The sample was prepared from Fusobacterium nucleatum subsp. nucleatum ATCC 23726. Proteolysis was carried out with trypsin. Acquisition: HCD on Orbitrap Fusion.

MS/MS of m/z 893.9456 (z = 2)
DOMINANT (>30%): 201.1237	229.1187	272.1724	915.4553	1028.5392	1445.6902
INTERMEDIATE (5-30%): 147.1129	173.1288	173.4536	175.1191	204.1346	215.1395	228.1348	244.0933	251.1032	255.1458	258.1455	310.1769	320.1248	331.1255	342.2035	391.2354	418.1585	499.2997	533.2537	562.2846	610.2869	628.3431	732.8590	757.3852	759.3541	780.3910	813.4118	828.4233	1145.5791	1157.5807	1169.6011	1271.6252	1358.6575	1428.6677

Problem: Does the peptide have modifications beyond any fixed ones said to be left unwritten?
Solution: None.

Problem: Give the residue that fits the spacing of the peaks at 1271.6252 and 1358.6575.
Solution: The separation is 87.0323, consistent with serine (S) at residue mass 87.0320.

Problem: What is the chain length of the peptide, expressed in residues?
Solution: Residues: 16.

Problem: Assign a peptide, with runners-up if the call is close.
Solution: DIISSNEISAEENIPR
Match probability: 99%

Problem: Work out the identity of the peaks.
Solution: y(8) (915.4553), a(2) (201.1237), b(2) (229.1187), y(9) (1028.5392), y(13) (1445.6902), y(2) (272.1724), y(7) (828.4233), y(12) (1358.6575), y(6) (757.3852), y(11) (1271.6252), y(10) (1157.5807), y(5) (628.3431), y(4) (499.2997), b(3) (342.2035), SSNE internal (418.1585), NE internal (244.0933), y(13)-NH3 (1428.6677), b(7) (759.3541), y(1) (175.1191), y(2)-NH3 (255.1458), NI internal (228.1348), SNE internal (331.1255)

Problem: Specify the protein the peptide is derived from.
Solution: Transcriptional regulator, Rrf2 family (HMPREF0397_1568, D5RED3), residues 24 to 39.